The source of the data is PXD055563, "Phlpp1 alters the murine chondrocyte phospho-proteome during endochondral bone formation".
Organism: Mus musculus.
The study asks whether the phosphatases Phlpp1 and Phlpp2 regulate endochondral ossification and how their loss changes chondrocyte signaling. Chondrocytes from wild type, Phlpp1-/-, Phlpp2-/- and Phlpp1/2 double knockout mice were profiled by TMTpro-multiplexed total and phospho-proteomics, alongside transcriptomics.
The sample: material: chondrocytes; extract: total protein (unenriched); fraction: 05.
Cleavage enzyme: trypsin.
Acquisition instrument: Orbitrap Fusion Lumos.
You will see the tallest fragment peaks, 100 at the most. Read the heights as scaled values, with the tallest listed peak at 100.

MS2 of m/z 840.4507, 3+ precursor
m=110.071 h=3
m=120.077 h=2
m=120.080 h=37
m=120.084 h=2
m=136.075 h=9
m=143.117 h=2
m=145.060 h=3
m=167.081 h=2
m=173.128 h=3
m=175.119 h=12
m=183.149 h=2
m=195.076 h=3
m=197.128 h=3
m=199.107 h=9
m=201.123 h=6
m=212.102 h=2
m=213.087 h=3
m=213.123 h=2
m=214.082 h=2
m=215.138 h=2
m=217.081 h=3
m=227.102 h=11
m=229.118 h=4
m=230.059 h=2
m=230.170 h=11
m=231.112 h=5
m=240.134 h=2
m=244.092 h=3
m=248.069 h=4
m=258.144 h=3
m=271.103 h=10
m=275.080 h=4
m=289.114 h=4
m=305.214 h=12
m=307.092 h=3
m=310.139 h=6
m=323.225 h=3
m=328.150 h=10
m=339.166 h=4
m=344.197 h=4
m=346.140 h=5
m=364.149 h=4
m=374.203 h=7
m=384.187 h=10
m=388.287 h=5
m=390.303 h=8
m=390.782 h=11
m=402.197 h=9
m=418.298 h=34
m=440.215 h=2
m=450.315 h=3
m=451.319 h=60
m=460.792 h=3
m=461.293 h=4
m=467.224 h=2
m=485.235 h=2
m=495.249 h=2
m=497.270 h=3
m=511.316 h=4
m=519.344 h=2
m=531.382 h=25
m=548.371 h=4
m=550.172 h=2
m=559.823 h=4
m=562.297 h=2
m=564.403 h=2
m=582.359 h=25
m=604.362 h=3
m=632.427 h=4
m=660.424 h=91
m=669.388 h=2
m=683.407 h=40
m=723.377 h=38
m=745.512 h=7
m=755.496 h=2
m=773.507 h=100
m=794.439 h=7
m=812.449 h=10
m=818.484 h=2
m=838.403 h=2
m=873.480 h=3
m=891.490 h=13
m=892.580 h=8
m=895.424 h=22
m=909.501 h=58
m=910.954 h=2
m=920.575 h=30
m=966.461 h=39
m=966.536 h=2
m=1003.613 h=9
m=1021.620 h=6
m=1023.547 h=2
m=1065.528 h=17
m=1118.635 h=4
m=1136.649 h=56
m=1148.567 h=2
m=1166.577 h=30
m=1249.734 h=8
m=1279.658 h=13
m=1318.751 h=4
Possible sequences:
1. [TMTpro]-LLELFTDLSC[Carbamidomethyl]NPETMK[TMTpro], near certain, 99%
Chemical formula: C99[13C]14H185N21[15N]4O34S2; Calculated mass: 2518.3308 Da; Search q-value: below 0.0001; Protein match: BRO1 domain-containing protein BROX (Brox, Q8K2Q7); Location: 43-58; Species: Mus musculus; Precursor neutral mass: 2518.330 Da
Interpreted peaks: 120.080 (F immonium); 173.128 (internal-LS-CO); 199.107 (internal-PE-CO); 201.123 (internal-LS); 212.102 (internal-NP); 217.081 (internal-TD); 227.102 (internal-PE); 229.118 (internal-DL); 230.059 (internal-SC[Carbamidomethyl]-H2O); 248.069 (internal-SC[Carbamidomethyl]); 275.080 (internal-C[Carbamidomethyl]N); 305.214 (cleaved tag); 310.139 (internal-PET-H2O); 328.150 (internal-PET); 346.140 (internal-FTD-H2O); 364.149 (internal-FTD); 390.303 (a1); 418.298 (b1); 451.319 (y1); 531.382 (b2); 582.359 (y2); 632.427 (a3); 660.424 (b3); 683.407 (y3); 745.512 (a4); 755.496 (b4-H2O); 773.507 (b4); 794.439 (y4-H2O); 812.449 (y4); 891.490 (y5-H2O); 892.580 (a5); 909.501 (y5); 920.575 (b5); 1003.613 (b6-H2O); 1021.620 (b6); 1023.547 (y6); 1118.635 (b7-H2O); 1136.649 (b7); 1249.734 (b8); 1318.751 (b9-H2O)